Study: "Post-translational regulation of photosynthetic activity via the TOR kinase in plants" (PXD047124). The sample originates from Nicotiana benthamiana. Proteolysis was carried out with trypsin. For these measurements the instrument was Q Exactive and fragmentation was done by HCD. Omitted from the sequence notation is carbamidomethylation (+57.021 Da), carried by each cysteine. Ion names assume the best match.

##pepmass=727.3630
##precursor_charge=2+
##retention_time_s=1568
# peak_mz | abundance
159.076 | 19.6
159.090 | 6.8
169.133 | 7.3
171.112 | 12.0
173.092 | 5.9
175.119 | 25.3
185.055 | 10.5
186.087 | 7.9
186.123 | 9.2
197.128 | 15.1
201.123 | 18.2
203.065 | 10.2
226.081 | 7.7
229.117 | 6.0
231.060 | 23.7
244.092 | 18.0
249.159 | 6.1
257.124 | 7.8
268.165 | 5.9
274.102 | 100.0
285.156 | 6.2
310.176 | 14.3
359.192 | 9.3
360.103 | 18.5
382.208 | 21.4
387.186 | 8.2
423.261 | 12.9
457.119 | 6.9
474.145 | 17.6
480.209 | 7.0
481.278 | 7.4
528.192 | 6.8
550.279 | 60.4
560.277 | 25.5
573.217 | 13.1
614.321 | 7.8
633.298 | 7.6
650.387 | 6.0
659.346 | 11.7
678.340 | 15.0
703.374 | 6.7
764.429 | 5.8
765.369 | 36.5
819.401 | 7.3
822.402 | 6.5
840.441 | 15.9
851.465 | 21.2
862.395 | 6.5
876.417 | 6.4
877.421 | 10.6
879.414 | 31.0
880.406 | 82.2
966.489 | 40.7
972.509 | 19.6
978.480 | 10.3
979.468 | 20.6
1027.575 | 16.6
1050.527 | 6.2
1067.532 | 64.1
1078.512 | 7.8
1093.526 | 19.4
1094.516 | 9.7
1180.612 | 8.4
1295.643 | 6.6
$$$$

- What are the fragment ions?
  310.176 [y2] | 423.261 [y3] | 650.387 [y5] | 764.429 [y6] | 851.465 [y7] | 966.489 [y8] | 1067.532 [y9] | 1180.612 [y10] | 1295.643 [y11] | 159.076 [b2] | 274.102 [b3] | 387.186 [b4] | 359.192 [a4]

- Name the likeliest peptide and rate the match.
  #1 TGDLTDSNVQLYK, 99%
Likely co-fragmented peptide: DDENVNSQPFMR [z=2] - 175.119 [y1] | 231.060 [b2] | 360.103 [b3] | 474.145 [b4] | 550.279 [y4] | 573.217 [b5] | 678.340 [y5] | 765.369 [y6] | 879.414 [y7] | 978.480 [y8]